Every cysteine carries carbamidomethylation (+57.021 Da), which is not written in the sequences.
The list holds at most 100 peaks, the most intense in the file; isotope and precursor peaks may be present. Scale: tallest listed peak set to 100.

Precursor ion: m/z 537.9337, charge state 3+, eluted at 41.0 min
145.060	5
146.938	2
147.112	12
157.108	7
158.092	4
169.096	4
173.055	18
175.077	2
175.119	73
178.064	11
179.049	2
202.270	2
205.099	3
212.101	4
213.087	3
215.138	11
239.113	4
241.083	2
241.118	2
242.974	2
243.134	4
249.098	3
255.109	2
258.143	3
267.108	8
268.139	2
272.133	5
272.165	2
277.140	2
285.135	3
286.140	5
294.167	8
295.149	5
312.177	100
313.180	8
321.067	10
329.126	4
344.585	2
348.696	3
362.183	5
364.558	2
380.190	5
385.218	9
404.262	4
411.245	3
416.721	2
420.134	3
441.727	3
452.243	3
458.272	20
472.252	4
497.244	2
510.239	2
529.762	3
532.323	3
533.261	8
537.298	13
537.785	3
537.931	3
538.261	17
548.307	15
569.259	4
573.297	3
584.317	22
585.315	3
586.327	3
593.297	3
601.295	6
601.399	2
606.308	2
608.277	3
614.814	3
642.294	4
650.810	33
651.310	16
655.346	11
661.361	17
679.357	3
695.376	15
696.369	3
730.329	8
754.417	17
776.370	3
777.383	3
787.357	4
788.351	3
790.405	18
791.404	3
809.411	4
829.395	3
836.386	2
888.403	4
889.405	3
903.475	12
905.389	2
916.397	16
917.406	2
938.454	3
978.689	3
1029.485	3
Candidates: {"RDSLEEGELRDHR": 0.99}
Modifications: none
Chemical formula: C64H106N24O25
Calculated mass: 1610.7761 Da
Bond coverage: 10 of 12
From protein: Cyclin-dependent kinase 11B (CDK11B, P21127)
Protein positions: 45-57
Protein's organism: Homo sapiens
Order not fixed by the main ion series: R1-D2, S3-L4
Explained peaks:
- y1-H2O, 157.11
- y1-NH3, 158.09
- y1, 175.12
- y3-H2O++, 205.10
- LE-CO internal, 215.14
- LE internal, 243.13
- b2-NH3, 255.11
- b2, 272.13
- y2-H2O, 294.17
- y2-NH3, 295.15
- y2, 312.18
- y2 isotope, 313.18
- y5++, 348.70
- LRD internal, 385.22
- y7++, 441.73
- b4, 472.25
- y8-H2O++, 497.24
- p+++, 537.93
- a5, 573.30
- b10++, 593.30
- b5, 601.30
- b11-NH3++, 642.29
- b11++, 650.81
- b11++ isotope, 651.31
- y5-NH3, 679.36
- b6, 730.33
- b7, 787.36
- a8, 888.40
- a8 isotope, 889.41
- b8, 916.40
- b8 isotope, 917.41
- b9, 1029.49

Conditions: The sample is from Homo sapiens. Experimental condition: material: primary meningeal cells; extract: tryptic digest, total proteome. Digest: trypsin. The data come from Q Exactive HF.